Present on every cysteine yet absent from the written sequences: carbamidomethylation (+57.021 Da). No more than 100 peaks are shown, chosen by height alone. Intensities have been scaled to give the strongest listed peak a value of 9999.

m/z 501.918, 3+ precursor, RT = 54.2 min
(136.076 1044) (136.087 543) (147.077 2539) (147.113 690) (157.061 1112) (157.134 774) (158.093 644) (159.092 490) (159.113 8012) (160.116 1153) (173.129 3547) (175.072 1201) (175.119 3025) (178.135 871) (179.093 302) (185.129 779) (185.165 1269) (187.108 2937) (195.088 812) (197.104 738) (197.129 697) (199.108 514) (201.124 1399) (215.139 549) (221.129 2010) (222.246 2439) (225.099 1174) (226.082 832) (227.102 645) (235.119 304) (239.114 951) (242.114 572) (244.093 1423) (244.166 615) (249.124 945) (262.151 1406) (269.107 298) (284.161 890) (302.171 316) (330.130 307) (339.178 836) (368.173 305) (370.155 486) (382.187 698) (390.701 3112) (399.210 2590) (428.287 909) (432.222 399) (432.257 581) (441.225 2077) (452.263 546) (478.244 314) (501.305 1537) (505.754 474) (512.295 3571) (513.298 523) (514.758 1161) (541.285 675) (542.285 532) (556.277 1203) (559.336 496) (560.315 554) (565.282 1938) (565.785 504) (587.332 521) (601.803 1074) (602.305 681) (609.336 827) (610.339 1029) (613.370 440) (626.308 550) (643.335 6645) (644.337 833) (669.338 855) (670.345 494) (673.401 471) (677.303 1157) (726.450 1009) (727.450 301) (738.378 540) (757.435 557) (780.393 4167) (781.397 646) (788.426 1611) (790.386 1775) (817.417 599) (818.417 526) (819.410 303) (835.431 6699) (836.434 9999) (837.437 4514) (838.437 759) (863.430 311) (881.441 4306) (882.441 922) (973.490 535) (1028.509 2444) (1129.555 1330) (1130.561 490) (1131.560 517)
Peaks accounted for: 147.077 a2+; 157.061 b2-H2O+; 158.093 y1-NH3+; 175.072 b2+; 175.119 y1+; 244.093 b3-H2O+; 262.151 y2+; 284.161 int SLT-H2O; 302.171 int SLT; 370.155 int THM; 382.187 y3-NH3+; 390.701 y6++; 399.210 y3+; 432.222 y7-H2O++; 441.225 y7++; 505.754 y8-H2O++; 512.295 y4+; 513.298 y4+ 13C; 514.758 y8++; 556.277 y9-H2O++; 565.282 y9++; 565.785 y9++ 13C; 626.308 y5-NH3+; 643.335 y5+; 644.337 y5+ 13C; 780.393 y6+; 781.397 y6+ 13C; 863.430 y7-H2O+; 881.441 y7+; 882.441 y7+ 13C; 1028.509 y8+; 1129.555 y9+
Top candidate: SSSLTFTHMLHSR, 0.99
Chemical formula: C64H102N20O20S | Theoretical neutral mass: 1502.7300 Da | Intensity explained: 39% | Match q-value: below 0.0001 | Taxon: Cajanus cajan | Observed mass: 1502.732 Da | Order not fixed by the main ion series: S3-L4
Looks chimeric with: SVIAASHPEFSSIR, 3+, precursor 500.93. Ions: 187.108 b2+; 609.336 y5+; 738.378 y6+; 835.431 y7+; 1130.561 y10+

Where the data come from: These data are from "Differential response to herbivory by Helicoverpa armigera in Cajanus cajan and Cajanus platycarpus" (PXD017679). Biological source: Cajanus cajan. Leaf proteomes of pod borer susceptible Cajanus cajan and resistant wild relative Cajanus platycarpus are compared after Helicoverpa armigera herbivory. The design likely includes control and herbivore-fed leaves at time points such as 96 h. Experimental condition: material: leaf. Cleaved with trypsin. Data were collected on Q Exactive HF.